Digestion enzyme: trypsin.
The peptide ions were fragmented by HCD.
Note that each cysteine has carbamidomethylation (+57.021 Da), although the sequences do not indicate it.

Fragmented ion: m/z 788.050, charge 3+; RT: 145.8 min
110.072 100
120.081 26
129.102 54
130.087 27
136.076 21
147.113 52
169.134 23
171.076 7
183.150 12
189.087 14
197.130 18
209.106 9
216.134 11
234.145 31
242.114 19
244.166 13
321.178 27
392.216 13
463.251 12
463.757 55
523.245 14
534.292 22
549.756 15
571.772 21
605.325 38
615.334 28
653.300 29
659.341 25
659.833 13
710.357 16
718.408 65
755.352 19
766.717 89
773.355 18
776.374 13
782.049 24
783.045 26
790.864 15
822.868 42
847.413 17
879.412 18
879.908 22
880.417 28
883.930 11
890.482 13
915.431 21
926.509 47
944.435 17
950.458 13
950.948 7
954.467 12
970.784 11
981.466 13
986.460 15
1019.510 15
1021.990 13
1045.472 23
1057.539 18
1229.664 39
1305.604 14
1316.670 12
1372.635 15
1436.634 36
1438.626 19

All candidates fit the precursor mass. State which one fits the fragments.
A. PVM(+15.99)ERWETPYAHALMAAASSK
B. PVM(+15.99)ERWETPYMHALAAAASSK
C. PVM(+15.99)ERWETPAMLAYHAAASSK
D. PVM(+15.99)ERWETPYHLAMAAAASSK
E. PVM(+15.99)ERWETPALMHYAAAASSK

B fits best. The matched b and y ions number 16 for A, 23 for B, 13 for C, 18 for D and 15 for E.

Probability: 99%
Peak labels: imm. H = 110.072, y(1)-H2O = 129.102, y(1)-NH3 = 130.087, imm. Y = 136.076, y(1) = 147.113, a(2) = 169.134, b(2) = 197.130, int HA = 209.106, y(2)-H2O = 216.134, y(2) = 234.145, y(3) = 321.178, y(4) = 392.216, y(5) = 463.251, y(10)++ = 463.757, b(8)++ = 523.245, y(6) = 534.292, b(9)++ = 571.772, y(7) = 605.325, b(10)++ = 653.300, y(13)++ = 659.341, y(8) = 718.408, p-CH4SO+++ = 766.717, p-H2O+++ = 782.049, b(13)++ = 822.868, b(14)++ = 879.412, b(14)++ isotope = 879.908, b(14)++ 2nd isotope = 880.417, y(10) = 926.509, b(7) = 944.435, b(16)++ = 950.458, b(8) = 1045.472, y(11) = 1057.539, b(10) = 1305.604, b(11)-CH4SO = 1372.635, b(11) = 1436.634